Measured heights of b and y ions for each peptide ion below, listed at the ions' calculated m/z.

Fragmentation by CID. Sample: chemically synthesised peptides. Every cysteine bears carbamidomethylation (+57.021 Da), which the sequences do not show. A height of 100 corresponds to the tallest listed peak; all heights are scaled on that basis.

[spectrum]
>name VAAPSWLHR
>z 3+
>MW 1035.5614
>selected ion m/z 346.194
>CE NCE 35
#m/z	INTENSITY (%)	assignment
433.74	100.0	y7++
469.25	58.3	y8++
171.11	14.6	b2+
425.26	3.9	y3+
242.15	3.5	b3+
312.18	2.8	y2+
175.12	1.5	y1+
612.31	1.2	b6+
349.69	1.1	y5++
213.13	1.0	y3++
698.37	1.0	y5+
611.34	0.8	y4+
426.23	0.8	b5+
156.59	0.4	y2++
431.73	0.2	b8++
795.43	0.2	y6+
725.40	0.1	b7+

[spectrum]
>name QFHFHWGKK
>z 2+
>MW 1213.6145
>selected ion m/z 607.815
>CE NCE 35
#m/z	INTENSITY (%)	assignment
534.76	100.0	b8++
470.25	95.8	y7++
470.71	95.8	b7++
939.49	43.3	y7+
543.79	37.4	y8++
802.44	36.5	y6+
518.31	36.2	y4+
655.37	30.2	y5+
940.42	29.8	b7+
1068.52	14.5	b8+
697.32	13.5	b5+
332.23	10.2	y3+
413.19	9.0	b3+
560.26	8.1	b4+
276.13	8.0	b2+
883.40	7.7	b6+
1086.56	6.2	y8+
275.21	4.6	y2+
349.16	2.4	b5++
442.20	1.4	b6++
328.19	1.4	y5++

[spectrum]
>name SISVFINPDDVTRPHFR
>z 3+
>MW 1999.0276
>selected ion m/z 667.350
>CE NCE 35
#m/z	INTENSITY (%)	assignment
900.46	100.0	y15++
807.41	58.7	y13++
733.88	32.0	y12++
677.34	20.0	y11++
856.95	15.2	y14++
620.32	6.1	y10++
858.47	4.9	b8+
647.38	2.3	b6+
201.12	2.2	b2+
534.29	2.1	b5+
288.16	1.6	b3+
514.28	1.6	y8++
571.79	1.5	y9++
387.22	1.3	b4+
456.76	0.8	y7++
556.30	0.8	y4+
761.42	0.7	b7+
912.52	0.7	y7+
913.47	0.6	b16++
813.45	0.4	y6+
722.88	0.4	b13++
1187.59	0.3	b11+
771.40	0.3	b14++
459.25	0.3	y3+
407.23	0.2	y6++
1088.53	0.2	b10+
973.50	0.2	b9+
1027.54	0.1	y8+
322.19	0.1	y2+
278.65	0.1	y4++
712.40	0.1	y5+
230.13	0.1	y3++
1142.57	0.1	y9+

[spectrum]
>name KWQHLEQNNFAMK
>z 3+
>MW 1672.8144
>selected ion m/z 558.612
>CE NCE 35
#m/z	INTENSITY (%)	assignment
773.37	100.0	y12++
547.77	57.3	y9++
411.72	29.2	b6++
852.40	26.5	y7+
764.36	23.9	b12++
698.84	23.4	b11++
580.30	22.6	b4+
724.34	17.4	y6+
981.45	17.1	y8+
616.30	16.2	y10++
475.75	13.5	b7++
443.24	13.4	b3+
663.32	9.5	b10++
347.20	8.2	b5++
532.77	7.7	b8++
680.33	7.2	y11++
349.19	6.8	y3+
589.79	6.7	b9++
496.26	6.1	y4+
290.65	6.0	b4++
426.71	5.9	y7++
693.38	5.8	b5+
610.30	5.1	y5+
278.15	5.0	y2+
491.23	4.1	y8++
822.43	4.1	b6+
315.18	4.1	b2+
1094.53	3.3	y9+
175.10	2.7	y3++
1231.59	2.0	y10+
950.48	1.6	b7+
222.12	0.4	b3++
1064.53	0.2	b8+
1359.65	0.1	y11+
158.09	0.1	b2++

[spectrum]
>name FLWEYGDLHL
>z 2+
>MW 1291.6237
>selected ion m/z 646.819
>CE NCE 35
#m/z	INTENSITY (%)	assignment
1032.48	100.0	y8+
516.74	83.2	y8++
717.36	65.9	y6+
846.40	45.1	y7+
554.29	43.8	y5+
576.28	32.9	b4+
581.27	26.0	b9++
261.16	24.6	b2+
739.34	18.8	b5+
447.24	16.8	b3+
497.27	14.0	y4+
382.24	12.8	y3+
911.39	8.2	b7+
796.37	6.9	b6+
573.28	5.2	y9++
269.16	4.7	y2+
1024.48	3.5	b8+
1145.56	2.1	y9+
1161.54	1.5	b9+
359.18	0.6	y6++

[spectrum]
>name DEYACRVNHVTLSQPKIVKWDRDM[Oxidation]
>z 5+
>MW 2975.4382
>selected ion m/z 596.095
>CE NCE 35
#m/z	INTENSITY (%)	assignment
578.31	100.0	y14+++
573.24	97.0	b9++
759.89	58.2	y12++
652.34	54.2	y10++
552.21	51.3	y4+
866.96	50.1	y14++
738.29	44.9	y5+
639.21	37.6	b5+
816.43	32.2	y13++
245.08	32.1	b2+
611.33	29.4	y15+++
622.78	25.5	b10++
695.03	23.2	y17+++
558.59	22.3	b14+++
747.06	21.7	b19+++
369.65	20.5	y5++
437.18	20.5	y3+
657.02	19.6	y16+++
479.18	18.7	b4+
716.37	18.2	y11++
435.23	16.7	y10+++
837.39	16.6	b14++
916.49	13.5	y15++
408.14	13.0	b3+
673.30	13.0	b11++
773.36	11.7	b13++
671.34	11.5	b17+++
504.71	11.0	b8++
729.84	9.9	b12++
1008.42	9.9	b8+
486.90	9.6	b12+++
433.69	9.4	y6++
1056.04	9.0	b18++
833.43	7.7	y20+++
894.38	7.5	b7+
483.23	7.1	y7++
728.05	7.1	y18+++
965.45	6.4	y7+
795.31	5.9	b6+
603.82	5.7	y9++
633.64	5.7	b16+++
398.16	5.5	b6++
515.91	5.4	b13+++
911.46	4.6	y22+++
949.96	4.4	b16++
447.69	4.3	b7++
449.20	3.5	b11+++
360.18	3.2	y8+++
1078.54	2.9	y8+
382.50	2.1	b9+++
322.49	2.1	y7+++
477.92	2.0	y11+++
1145.48	1.9	b9+
1006.50	1.7	b17++
219.09	1.5	y3++
281.08	1.4	y2+
899.46	1.3	b22+++
847.43	1.0	b21+++
1303.68	1.0	y10+
289.47	0.8	y6+++
1244.55	0.5	b10+
954.48	0.4	y23+++
590.95	0.4	b15+++
1206.63	0.4	y9+
1545.71	0.2	b13+
1458.68	0.1	b12+
1345.60	0.1	b11+
1249.64	0.1	y20++
1348.69	0.1	b22++